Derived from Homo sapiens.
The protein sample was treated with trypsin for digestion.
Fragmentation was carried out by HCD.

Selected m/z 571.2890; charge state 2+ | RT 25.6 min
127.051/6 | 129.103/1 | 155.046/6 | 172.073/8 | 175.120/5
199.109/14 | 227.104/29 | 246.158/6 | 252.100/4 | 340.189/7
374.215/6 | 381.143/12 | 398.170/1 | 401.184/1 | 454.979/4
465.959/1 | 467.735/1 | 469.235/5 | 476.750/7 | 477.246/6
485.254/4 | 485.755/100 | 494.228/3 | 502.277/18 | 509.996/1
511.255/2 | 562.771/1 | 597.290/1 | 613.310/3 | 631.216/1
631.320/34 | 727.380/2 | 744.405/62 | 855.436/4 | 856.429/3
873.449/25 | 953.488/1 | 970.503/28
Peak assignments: 175.120: y1 +R, 246.158: y2 +A, 374.215: y3 +Q, 502.277: y4 +Q, 631.320: y5 +E, 744.405: y6 +L, 873.449: y7 +E, 970.503: y8 +P, 485.755: y8 2+, 172.073: b2 +GN, 398.170: b4 +PE, 511.255: b5 +L, 485.254: y4-NH3, 613.310: y5-H2O, 727.380: y6-NH3, 855.436: y7-H2O, 856.429: y7-NH3, 476.750: y8-H2O 2+, 477.246: y8-NH3 2+, 155.046: b2-NH3, 252.100: b3-NH3, 381.143: b4-NH3, 494.228: b5-NH3, 562.771: precursor-NH3 2+, 199.109: int(PE-CO), 227.104: int(PE), 340.189: int(PEL), 469.235: int(PELE), 597.290: int(PELEQ)
Candidates: {"GNPELEQQAR": "firm"}
Modifications: none; Molecular formula: C46H76N16O18; Calculated mass: 1140.5523 Da; Intensity explained: 96%; Backbone bonds with an ion: 8 of 9; Protein: Probable guanine nucleotide exchange factor MCF2L2 (MCF2L2, Q86YR7)